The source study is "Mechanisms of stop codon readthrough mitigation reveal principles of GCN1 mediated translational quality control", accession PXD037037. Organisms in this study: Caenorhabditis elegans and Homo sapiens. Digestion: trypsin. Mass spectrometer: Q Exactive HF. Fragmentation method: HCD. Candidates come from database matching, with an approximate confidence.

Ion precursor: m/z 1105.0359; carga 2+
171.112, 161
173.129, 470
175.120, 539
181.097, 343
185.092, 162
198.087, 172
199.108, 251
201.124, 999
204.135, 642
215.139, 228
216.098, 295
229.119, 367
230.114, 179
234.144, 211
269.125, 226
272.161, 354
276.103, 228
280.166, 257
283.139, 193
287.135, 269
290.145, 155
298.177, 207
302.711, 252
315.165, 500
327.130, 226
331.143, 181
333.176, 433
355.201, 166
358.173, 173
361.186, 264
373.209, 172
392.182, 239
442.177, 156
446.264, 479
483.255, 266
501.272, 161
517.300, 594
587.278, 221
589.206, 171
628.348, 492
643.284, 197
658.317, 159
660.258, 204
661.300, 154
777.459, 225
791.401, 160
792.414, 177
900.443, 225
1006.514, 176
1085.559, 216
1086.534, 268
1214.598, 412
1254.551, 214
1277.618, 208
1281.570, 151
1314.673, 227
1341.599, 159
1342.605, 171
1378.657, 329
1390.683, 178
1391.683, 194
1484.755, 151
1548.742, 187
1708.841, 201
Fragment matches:
mz,ion
171.11,int(GI)
173.13,a2
201.12,b2
204.14,y2
230.11,int(TQ)
272.16,b3
276.10,int(M(ox)Q)
283.14,int(QPG)
315.17,y3-H2O
327.13,int(PGGD)
331.14,int(C(cam)GI)
333.18,y3
355.20,b4-H2O
373.21,b4
446.26,y4
483.26,b5-H2O
501.27,b5
517.30,y5
643.28,b6-H2O
661.30,b6
777.46,y7
1006.51,y10
1085.56,y11-H2O
1086.53,y11-NH3
1214.60,y12-NH3
1314.67,y13-CH4SO
1378.66,y13
1548.74,y15
Peptide call: SIATQC(cam)GIM(ox)QPGGDFLALEGK (prob. 99%)
Formula: C94H153N25O32S2; Calculated monoisotopic mass: 2208.0555 Da; Cleavages seen: 12 of 20; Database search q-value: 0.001; Species: Caenorhabditis elegans